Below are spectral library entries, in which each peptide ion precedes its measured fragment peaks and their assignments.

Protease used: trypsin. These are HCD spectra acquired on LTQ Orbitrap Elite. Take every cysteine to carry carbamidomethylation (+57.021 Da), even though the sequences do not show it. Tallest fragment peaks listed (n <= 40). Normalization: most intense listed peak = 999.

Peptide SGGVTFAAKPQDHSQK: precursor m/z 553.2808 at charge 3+
129.10:927 y1-H2O,
130.09:113 y1-NH3,
145.06:175 b2,
171.15:320,
199.15:144,
200.14:147 internal AK,
202.08:572 b3,
221.04:113,
221.13:149,
224.02:108,
273.16:559 a4,
301.15:125 b4,
320.16:186,
402.19:125 b5,
464.23:188,
500.76:584,
519.77:208 y9(2+),
555.29:520 y10(2+),
628.83:467 y11(2+),
640.32:135,
679.35:999 y12(2+),
757.39:163 y14(2+),
785.90:171 y15(2+),
802.39:503 b9-NH3,
839.40:922 y7,
927.47:204,
967.51:146 y8,
1109.56:127 y10,
1360.67:129
Confidence: 0.99

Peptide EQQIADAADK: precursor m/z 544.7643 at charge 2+
129.07:277,
129.10:147 y1-H2O,
130.09:47 y1-NH3,
145.10:36,
147.08:101,
147.11:125 y1,
195.08:49,
197.13:42,
212.10:123,
214.15:36,
223.07:60,
240.10:495 b2-H2O,
241.08:45 b2-NH3,
257.12:72 internal QQ,
258.11:184 b2,
262.14:174 y2,
265.87:41,
333.18:136 y3,
340.16:42,
351.13:172,
368.16:515 b3-H2O,
386.17:63 b3,
404.21:262 y4,
407.21:139 y8-H2O(2+),
411.19:47,
419.19:65,
436.22:73,
453.25:48,
468.82:164,
471.24:77 y9-H2O(2+),
481.24:65 b4-H2O,
482.23:53 b4-NH3,
519.24:336 y5,
563.76:39,
590.28:999 y6,
703.36:463 y7,
813.41:82 y8-H2O,
814.40:284 y8-NH3,
831.42:291 y8,
942.46:38 y9-NH3
Confidence: 0.99

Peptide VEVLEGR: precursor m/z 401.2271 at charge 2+
120.08:57,
123.12:201,
129.10:87,
130.09:58,
136.08:114,
140.14:68,
147.11:34,
157.13:40,
158.09:29 y1-NH3,
162.08:39,
175.12:269 y1,
178.05:59,
183.11:45,
185.17:64 internal VL-CO,
201.12:360 a2,
202.11:999,
204.13:60,
213.16:26 internal VL,
229.12:278 b2,
232.14:88 y2,
249.16:32,
271.18:30,
284.19:44,
317.22:45,
328.19:31 b3,
344.15:36 y3-NH3,
361.18:111 y3,
382.70:27,
383.68:38,
384.19:27,
385.22:62,
419.00:133,
474.27:244 y4,
480.28:38,
573.34:626 y5,
599.30:87,
616.36:40,
617.35:29,
684.37:53 y6-H2O,
702.38:255 y6
Confidence: 0.99